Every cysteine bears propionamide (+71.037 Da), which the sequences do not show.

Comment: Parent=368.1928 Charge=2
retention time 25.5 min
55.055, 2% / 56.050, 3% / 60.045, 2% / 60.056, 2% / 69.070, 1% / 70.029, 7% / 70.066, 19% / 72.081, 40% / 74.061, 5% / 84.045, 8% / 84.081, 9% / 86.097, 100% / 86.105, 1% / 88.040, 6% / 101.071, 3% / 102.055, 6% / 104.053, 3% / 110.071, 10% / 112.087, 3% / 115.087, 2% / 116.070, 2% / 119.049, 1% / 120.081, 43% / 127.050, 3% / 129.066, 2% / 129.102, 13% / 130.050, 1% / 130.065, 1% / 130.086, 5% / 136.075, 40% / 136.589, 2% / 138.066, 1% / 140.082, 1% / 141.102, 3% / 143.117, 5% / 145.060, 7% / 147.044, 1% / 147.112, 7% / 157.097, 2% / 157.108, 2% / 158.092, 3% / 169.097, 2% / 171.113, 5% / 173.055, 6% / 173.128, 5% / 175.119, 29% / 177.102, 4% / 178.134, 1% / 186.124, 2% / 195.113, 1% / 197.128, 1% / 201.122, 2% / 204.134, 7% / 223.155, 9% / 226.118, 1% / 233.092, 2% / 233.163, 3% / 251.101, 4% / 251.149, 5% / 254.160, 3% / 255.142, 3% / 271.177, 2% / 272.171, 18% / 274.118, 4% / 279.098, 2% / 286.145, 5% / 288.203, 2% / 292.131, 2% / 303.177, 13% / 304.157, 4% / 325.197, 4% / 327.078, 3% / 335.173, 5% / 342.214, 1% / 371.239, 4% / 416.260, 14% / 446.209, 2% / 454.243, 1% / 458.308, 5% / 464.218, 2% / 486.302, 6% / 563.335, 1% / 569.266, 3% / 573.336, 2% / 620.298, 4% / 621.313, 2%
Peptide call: TMSGAIR, highly likely
Calculated monoisotopic mass: 734.3745 Da
Precursor mass error: -4.7 ppm
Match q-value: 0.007
From protein: Palmitoyltransferase ZDHHC2 (ZDHHC2, Q9UIJ5)
Residues: 121-127
Organism: Homo sapiens
Residues the ladder does not order: T1-M2, G4-A5
Identified fragments: [(175.119, "y_1"), (288.203, "y_2"), (416.260, "y_4"), (233.092, "b_2"), (157.108, "y_1-H2O"), (158.092, "y_1-NH3"), (271.177, "y_2-NH3"), (342.214, "y_3-NH3"), (74.061, "a_1"), (292.131, "a_3"), (60.045, "immonium S"), (86.097, "immonium L/I"), (104.053, "immonium M"), (112.087, "immonium R-NH3")]

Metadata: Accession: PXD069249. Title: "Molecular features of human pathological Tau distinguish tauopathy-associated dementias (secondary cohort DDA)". The analysed material came from Homo sapiens. Recorded for this sample: material: brain tissue, Brodmann area 39; extract: sarkosyl-insoluble fraction; clinical group: progressive supranuclear palsy. The digest was prepared with trypsin. MS/MS on Q Exactive HF, fragmentation by HCD.